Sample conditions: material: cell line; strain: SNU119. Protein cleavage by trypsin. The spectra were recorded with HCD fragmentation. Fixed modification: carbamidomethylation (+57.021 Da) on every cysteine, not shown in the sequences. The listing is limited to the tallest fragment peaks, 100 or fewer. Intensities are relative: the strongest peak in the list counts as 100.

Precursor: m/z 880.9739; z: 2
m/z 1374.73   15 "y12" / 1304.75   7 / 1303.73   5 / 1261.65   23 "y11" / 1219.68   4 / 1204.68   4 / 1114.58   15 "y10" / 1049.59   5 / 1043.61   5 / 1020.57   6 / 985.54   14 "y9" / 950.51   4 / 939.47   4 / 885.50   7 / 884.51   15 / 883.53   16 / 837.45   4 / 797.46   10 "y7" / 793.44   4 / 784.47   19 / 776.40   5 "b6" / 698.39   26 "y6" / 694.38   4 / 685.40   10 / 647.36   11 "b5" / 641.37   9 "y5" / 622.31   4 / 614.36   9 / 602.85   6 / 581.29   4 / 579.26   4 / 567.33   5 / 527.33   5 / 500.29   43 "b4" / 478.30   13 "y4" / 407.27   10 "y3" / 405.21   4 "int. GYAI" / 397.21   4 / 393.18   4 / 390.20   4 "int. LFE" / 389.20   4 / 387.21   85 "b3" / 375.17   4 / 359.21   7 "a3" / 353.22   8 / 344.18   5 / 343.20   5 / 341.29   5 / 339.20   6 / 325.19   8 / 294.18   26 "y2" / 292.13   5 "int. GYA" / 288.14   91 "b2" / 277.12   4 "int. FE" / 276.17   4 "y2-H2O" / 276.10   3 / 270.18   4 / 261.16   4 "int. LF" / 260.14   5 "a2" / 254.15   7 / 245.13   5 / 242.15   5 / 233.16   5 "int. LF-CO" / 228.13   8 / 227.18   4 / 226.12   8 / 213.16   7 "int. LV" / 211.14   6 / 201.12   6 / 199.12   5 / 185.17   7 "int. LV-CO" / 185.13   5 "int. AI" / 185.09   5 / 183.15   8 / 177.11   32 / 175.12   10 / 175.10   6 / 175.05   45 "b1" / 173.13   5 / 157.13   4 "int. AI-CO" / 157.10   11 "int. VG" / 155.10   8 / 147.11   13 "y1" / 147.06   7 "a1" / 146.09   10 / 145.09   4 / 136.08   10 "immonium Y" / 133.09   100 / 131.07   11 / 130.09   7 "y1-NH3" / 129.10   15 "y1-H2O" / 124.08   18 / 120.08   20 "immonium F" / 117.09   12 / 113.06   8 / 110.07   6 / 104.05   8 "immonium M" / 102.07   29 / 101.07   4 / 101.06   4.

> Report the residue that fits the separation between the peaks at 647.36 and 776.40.
The match is glutamate (E): gap 129.04, residue mass 129.04.

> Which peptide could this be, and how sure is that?
(+43.01)-MLVLFETSVGYAIFK 99%
Further peaks fit a co-eluting peptide: SPPAEVLVNIIAVLNNLVVASPIAAR, charge 3, m/z 880.86; its peaks: 175.12 (y1), 185.09 (b2), 581.29 (b6), 614.36 (y6), 685.40 (y7), 694.38 (b7), 784.47 (y8), 883.53 (y9), 1020.57 (b10)